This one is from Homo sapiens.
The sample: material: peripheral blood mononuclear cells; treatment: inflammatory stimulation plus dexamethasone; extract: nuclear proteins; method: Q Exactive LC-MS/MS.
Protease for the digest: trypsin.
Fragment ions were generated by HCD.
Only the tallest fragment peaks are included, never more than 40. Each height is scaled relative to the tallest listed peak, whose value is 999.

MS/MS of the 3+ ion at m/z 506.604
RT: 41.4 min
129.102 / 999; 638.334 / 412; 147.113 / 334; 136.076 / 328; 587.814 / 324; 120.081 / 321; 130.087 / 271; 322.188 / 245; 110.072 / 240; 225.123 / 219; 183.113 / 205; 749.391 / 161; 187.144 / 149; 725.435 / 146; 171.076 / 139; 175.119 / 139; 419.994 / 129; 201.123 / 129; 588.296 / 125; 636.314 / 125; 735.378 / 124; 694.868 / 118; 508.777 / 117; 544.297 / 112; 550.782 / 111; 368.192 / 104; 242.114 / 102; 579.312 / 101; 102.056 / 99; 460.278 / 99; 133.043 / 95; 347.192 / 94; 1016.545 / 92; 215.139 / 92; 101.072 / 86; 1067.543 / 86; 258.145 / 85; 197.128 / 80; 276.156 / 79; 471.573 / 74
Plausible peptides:
- (ac)-SLTSAYQHKLAEK, almost certain, 99%
PTMs: acetylation on the N-terminus; Matched intensity: 63%; Cleavages seen: 10 of 12; Organism: Homo sapiens; Precursor neutral mass: 1516.790 Da
Peak labels:
129.102 / 999 y1-H2O+; 638.334 / 412 y11++; 147.113 / 334 y1+; 136.076 / 328 imm(Y); 587.814 / 324 y10++; 120.081 / 321 none; 130.087 / 271 y1-NH3+; 322.188 / 245 none; 110.072 / 240 imm(H); 225.123 / 219 b2-H2O+; 183.113 / 205 none; 749.391 / 161 none; 187.144 / 149 none; 725.435 / 146 y6+; 171.076 / 139 none; 175.119 / 139 none; 419.994 / 129 none; 201.123 / 129 none; 588.296 / 125 none; 636.314 / 125 none; 735.378 / 124 none; 694.868 / 118 y12++; 508.777 / 117 y8++; 544.297 / 112 y9++; 550.782 / 111 none; 368.192 / 104 none; 242.114 / 102 none; 579.312 / 101 y10-NH3++; 102.056 / 99 a1+; 460.278 / 99 y4+; 133.043 / 95 none; 347.192 / 94 y3+; 1016.545 / 92 y8+; 215.139 / 92 a2+; 101.072 / 86 imm(Q); 1067.543 / 86 none; 258.145 / 85 y2-H2O+; 197.128 / 80 none; 276.156 / 79 y2+; 471.573 / 74 none